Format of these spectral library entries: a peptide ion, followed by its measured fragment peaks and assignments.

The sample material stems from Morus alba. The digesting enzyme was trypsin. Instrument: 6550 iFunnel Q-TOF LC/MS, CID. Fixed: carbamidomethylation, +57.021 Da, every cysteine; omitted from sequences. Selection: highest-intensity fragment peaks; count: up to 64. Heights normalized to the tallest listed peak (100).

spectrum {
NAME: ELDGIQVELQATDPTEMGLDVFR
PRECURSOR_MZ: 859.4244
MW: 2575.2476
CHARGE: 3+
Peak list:
pk 70.064 18 (P immonium)
pk 86.096 85 (L/I immonium)
pk 141.100 17
pk 159.072 20
pk 172.107 30
pk 200.106 26
pk 215.134 30
pk 225.119 19 (b2-H2O)
pk 228.129 17
pk 229.112 32
pk 243.125 19
pk 250.980 19
pk 322.192 30 (y2)
pk 328.149 18 (int. PTE)
pk 340.146 18 (b3-H2O)
pk 357.181 40
pk 397.165 41 (b4-H2O)
pk 421.257 19 (y3)
pk 459.184 20
pk 482.259 21
pk 510.246 17 (b5-H2O)
pk 528.257 21 (b5)
pk 536.283 42 (y4)
pk 563.284 21
pk 579.401 19
pk 582.785 100 (y10^2+)
pk 586.352 22
pk 598.830 31
pk 599.312 27
pk 616.403 35
pk 635.368 21
pk 640.309 24 (y11^2+)
pk 656.313 38 (b6)
pk 658.291 29
pk 706.389 42 (y6)
pk 715.691 18
pk 755.390 38 (b7)
pk 775.403 20
pk 781.872 26 (y14-NH3^2+)
pk 790.373 24 (y14^2+)
pk 818.429 19
pk 826.434 18
pk 837.425 34 (y7)
pk 838.418 17 (y15-NH3^2+)
pk 838.484 21
pk 841.442 21
pk 851.405 27
pk 853.400 27
pk 864.485 18
pk 878.638 36
pk 884.431 41 (b8)
pk 885.410 22
pk 901.529 18
pk 925.239 32
pk 926.000 26
pk 926.118 27
pk 952.460 43 (y17-NH3^2+)
pk 972.955 23
pk 1048.245 21
pk 1055.538 20
pk 1101.051 18 (y20-H2O^2+)
pk 1164.563 53 (y10)
pk 1178.602 17 (b11-H2O)
pk 1279.591 20 (y11)
}
Confidence in the match: 99%

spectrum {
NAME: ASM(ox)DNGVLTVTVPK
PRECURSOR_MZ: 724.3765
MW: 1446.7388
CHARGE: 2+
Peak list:
pk 56.049 18
pk 59.061 6
pk 87.024 9
pk 87.051 8
pk 115.049 11
pk 120.046 14
pk 129.099 10
pk 137.099 7
pk 150.048 7
pk 155.051 7
pk 173.054 6
pk 199.176 7
pk 200.030 6
pk 224.100 6
pk 226.119 7
pk 226.149 6
pk 227.140 6 (y2-NH3)
pk 244.137 11
pk 244.164 100 (y2)
pk 263.067 15 (int. M(ox)D)
pk 318.118 5
pk 343.239 7 (y3)
pk 358.141 9
pk 360.089 7
pk 371.191 5
pk 381.242 12
pk 411.130 6
pk 427.171 6
pk 440.011 7
pk 442.264 7
pk 444.267 8
pk 446.188 8
pk 470.336 5
pk 493.165 5
pk 496.308 7
pk 518.146 5 (b5-NH3)
pk 543.352 12 (y5)
pk 559.051 5
pk 575.168 13 (b6-NH3)
pk 603.716 8
pk 638.246 6
pk 644.391 28 (y6)
pk 645.347 10 (y12^2+)
pk 674.234 17 (b7-NH3)
pk 679.255 6
pk 685.250 11
pk 689.347 8
pk 691.254 8
pk 692.369 7
pk 696.864 6
pk 697.577 7
pk 701.794 7
pk 715.376 8 (prec-H2O^2+)
pk 715.870 20 (prec-NH3^2+)
pk 716.766 8
pk 717.365 6
pk 757.479 23 (y7)
pk 787.330 6 (b8-NH3)
pk 887.398 11 (b9-H2O)
pk 913.575 7 (y9)
pk 1027.532 5
pk 1142.635 6 (y11)
pk 1168.578 9
pk 1186.563 7 (b12-H2O)
}
Confidence in the match: 99%